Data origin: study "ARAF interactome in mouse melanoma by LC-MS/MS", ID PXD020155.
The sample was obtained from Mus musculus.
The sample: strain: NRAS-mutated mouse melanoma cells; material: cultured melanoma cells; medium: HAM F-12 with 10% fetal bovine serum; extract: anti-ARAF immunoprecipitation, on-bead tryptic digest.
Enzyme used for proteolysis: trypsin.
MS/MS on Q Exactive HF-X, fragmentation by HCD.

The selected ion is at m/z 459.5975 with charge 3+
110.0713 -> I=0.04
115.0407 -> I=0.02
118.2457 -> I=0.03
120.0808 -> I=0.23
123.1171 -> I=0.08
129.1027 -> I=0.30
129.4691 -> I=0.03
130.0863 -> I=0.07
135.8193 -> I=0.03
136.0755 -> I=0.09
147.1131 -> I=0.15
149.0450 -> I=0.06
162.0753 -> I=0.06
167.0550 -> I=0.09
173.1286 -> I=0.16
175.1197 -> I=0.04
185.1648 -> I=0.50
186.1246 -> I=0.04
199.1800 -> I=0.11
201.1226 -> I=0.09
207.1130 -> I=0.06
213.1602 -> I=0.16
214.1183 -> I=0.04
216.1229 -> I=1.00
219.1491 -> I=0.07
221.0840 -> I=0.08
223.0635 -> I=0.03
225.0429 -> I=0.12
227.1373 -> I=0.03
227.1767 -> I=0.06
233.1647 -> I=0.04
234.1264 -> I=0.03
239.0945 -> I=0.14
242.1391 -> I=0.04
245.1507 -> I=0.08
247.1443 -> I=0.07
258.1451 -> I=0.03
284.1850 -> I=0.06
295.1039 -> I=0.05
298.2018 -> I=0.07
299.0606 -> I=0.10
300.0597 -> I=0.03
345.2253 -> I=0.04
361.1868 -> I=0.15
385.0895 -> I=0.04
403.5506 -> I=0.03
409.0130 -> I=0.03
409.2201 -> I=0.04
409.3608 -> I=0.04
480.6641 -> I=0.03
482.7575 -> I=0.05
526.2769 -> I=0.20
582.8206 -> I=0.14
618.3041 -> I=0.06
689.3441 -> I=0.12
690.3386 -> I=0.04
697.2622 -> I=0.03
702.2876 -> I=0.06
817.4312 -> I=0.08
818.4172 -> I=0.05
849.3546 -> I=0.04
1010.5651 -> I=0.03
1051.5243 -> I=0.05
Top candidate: VLISFKANDIEK
Conf.: confident, 99%
Molecular formula: C63H105N15O19; Precursor error: -0.3 ppm; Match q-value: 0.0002; Protein: Actin-related protein 2/3 complex subunit 5 (Arpc5, Q9CPW4); Protein positions: 82-93; Observed mass: 1375.771 Da; Order taken from the database: V1-L2, N8-E11
Ions assigned:
ion	m/z
imm(F)	120.0808
y1-H2O	129.1027
y1-NH3	130.0863
y1	147.1131
a2	185.1648
b2	213.1602
y2-H2O	258.1451
y7++	409.2201
y8++	482.7575
y9++	526.2769
y10++	582.8206
y5	618.3041
y6	689.3441
y7	817.4312
y9	1051.5243